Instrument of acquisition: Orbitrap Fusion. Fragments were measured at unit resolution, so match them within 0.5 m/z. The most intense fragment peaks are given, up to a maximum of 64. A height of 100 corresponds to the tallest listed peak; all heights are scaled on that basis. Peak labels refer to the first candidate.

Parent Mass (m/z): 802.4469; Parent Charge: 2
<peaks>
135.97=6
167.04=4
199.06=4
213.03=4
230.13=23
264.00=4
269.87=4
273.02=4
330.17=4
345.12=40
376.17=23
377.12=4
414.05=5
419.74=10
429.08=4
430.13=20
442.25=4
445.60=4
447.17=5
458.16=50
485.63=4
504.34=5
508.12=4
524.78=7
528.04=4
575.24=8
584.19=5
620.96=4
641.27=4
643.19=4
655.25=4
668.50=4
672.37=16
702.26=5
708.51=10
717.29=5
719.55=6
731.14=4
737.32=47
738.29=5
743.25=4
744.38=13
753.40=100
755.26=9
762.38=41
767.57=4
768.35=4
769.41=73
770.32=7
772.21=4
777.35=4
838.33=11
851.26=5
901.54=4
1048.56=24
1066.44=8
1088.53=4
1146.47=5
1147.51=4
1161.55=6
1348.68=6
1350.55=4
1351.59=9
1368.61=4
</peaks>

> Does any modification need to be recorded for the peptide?
Yes, a TMT 6/10/11-plex tag on the N-terminus, phosphorylation on S5 and a TMT 6/10/11-plex tag on K10.

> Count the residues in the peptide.
10 residues in total.

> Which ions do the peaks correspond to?
376.17: y1 +K(+229.16), 504.34: y2 +Q, 575.24: y3 +A, 672.37: y4 +P, 769.41: y5 +P, 1146.47: y8 +PLS(+79.97), 345.12: b1 +(+229.16)-D, 458.16: b2 +I, 655.25: y4-NH3, 838.33: y6-H3PO4, 419.74: y6-H3PO4^2, 1048.56: y8-H3PO4, 524.78: y8-H3PO4^2, 1161.55: y9-H3PO4, 737.32: b5-H3PO4, 430.13: a2, 753.40: p-H3PO4^2, 377.12: y1 13C, 738.29: b5-H3PO4 13C, 770.32: y5 13C

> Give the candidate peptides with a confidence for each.
(+229.16)-DIPLS(+79.97)PPAQK(+229.16) (confidence 0.99)

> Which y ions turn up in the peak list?
y1, y2, y3, y4, y5 and y8.

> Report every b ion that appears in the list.
b1 and b2.

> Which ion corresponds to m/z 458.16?
The signal at m/z 458.16 is annotated b2: the first 2 residues (DI), charge 1+.